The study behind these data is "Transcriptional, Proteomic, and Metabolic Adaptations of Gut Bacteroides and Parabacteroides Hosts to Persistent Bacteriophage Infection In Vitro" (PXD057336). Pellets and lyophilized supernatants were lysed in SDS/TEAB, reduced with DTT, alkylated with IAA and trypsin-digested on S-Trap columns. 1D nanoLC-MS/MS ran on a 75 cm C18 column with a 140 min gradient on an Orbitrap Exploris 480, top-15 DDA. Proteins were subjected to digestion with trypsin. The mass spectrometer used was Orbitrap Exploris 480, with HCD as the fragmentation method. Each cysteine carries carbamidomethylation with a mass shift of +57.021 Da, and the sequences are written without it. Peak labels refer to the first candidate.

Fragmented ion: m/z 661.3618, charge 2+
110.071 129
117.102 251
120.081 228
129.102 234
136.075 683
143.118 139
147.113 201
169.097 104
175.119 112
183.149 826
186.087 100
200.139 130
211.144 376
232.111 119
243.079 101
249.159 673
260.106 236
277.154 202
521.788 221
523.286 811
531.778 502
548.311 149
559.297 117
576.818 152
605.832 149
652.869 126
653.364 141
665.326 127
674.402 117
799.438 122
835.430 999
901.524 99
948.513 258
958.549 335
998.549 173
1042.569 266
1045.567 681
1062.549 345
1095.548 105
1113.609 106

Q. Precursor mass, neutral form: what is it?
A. The expression (m/z − 1.00728) × 2 evaluates to 1320.709 Da.

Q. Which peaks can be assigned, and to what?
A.
120.081 imm(F)
129.102 y1-18
136.075 imm(Y)
147.113 y1
183.149 PI-28 internal
211.144 PI internal
249.159 a2
277.154 b2
523.286 y9^2
665.326 y5
835.430 y7
948.513 y8
1045.567 y9

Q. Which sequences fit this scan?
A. IYPIGIQNFEK
Certainty: 99%
Next best: none

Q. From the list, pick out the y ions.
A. y1, y5, y7, y8 and y9.

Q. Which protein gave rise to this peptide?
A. Conserved protein, with a weak D-galactarate dehydratase/altronate hydrolase domain (BT_1828, Q8A6P9, Bacteroides thetaiotaomicron), residues 5 to 15; the same sequence is also encoded elsewhere (other genes: 77).

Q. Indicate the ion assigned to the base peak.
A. At m/z 835.430 the ion is y7, which denotes the last 7 residues (GIQNFEK), charge 1+.